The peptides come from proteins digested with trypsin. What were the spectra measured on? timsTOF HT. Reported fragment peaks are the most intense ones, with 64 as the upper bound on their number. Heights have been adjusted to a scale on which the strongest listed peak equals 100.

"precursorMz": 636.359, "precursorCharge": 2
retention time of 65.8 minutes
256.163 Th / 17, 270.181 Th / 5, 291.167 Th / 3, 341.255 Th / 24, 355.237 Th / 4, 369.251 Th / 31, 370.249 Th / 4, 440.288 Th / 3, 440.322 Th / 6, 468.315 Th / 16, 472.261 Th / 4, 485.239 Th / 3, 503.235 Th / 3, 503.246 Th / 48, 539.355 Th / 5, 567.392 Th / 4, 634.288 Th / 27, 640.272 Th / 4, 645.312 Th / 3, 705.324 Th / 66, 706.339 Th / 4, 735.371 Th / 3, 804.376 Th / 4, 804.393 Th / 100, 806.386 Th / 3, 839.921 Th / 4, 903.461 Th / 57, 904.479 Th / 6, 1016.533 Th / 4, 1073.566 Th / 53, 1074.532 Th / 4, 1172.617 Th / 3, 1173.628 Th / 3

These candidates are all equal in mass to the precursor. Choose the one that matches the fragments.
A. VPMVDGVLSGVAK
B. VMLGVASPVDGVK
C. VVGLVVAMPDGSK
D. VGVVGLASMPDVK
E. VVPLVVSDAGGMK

C (VVGLVVAMPDGSK).

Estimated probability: 99%
Fragment assignments: y8 = 804.393, y7 = 705.324, y9 = 903.461, y11 = 1073.566, y5 = 503.246, b4 = 369.251, y6 = 634.288, a4 = 341.255, b3 = 256.163, b5 = 468.315, a5 = 440.322, int VGL = 270.181, b6 = 567.392, y10 = 1016.533, y3 = 291.167, y5-H2O = 485.239, y12 M+1 = 1173.628, y12 = 1172.617